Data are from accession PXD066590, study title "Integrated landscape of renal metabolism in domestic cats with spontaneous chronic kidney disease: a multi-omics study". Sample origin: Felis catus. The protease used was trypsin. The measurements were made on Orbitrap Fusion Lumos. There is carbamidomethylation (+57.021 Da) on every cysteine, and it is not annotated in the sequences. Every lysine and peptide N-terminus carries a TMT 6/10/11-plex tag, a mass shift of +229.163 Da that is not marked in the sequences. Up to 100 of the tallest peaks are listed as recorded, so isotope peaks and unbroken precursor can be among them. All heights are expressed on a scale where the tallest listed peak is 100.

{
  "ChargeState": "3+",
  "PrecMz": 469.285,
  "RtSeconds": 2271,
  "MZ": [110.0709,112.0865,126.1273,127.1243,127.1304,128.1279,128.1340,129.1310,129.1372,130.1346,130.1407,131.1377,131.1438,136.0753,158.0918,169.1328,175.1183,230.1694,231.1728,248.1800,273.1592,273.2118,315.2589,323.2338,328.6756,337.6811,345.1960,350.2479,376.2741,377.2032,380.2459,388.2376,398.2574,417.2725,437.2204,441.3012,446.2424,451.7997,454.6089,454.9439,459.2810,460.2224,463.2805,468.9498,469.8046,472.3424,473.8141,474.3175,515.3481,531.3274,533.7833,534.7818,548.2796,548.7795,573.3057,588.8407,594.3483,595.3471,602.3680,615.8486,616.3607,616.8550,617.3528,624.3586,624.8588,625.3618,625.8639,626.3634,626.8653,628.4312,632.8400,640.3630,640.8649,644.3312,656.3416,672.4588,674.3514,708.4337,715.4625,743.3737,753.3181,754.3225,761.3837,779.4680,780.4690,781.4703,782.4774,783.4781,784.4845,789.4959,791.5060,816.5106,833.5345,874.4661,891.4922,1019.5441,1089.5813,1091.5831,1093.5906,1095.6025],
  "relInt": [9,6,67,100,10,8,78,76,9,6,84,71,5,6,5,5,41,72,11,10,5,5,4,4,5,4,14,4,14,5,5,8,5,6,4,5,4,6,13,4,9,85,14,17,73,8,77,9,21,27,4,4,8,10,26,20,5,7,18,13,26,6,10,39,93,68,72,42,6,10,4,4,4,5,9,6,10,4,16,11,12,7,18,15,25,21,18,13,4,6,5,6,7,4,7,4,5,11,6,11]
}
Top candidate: DDITSLKR (prob. 0.99)
PTMs: only the fixed ones
Formula: C55[13C]8H110N14[15N]2O19
Explained intensity: 55%
Bond coverage: 7 of 7
Organism: Felis catus
Observed mass: 1404.833 Da
Peaks accounted for: immonium R-NH3 = 112.0865, reporter ion = 126.1273, reporter ion = 127.1243, reporter ion = 127.1304, reporter ion = 128.1279, reporter ion = 128.1340, reporter ion = 129.1310, reporter ion = 129.1372, reporter ion = 130.1346, reporter ion = 130.1407, reporter ion = 131.1377, reporter ion = 131.1438, y1-NH3 = 158.0918, y1 = 175.1183, intact tag = 230.1694, intact tag iso1 = 231.1728, y3^2 = 323.2338, b1 = 345.1960, y5^2 = 417.2725, b2 = 460.2224, precursor-H2O^3 = 463.2805, y6^2 = 473.8141, y6^2 iso1 = 474.3175, y2-NH3 = 515.3481, y7^2 = 531.3274, b3 = 573.3057, b7^2 = 616.3607, y3-NH3 = 628.4312, b4-H2O = 656.3416, b4 = 674.3514, y4-NH3 = 715.4625, b5-H2O = 743.3737, b5 = 761.3837, y5-NH3 = 816.5106, y5 = 833.5345, b6 = 874.4661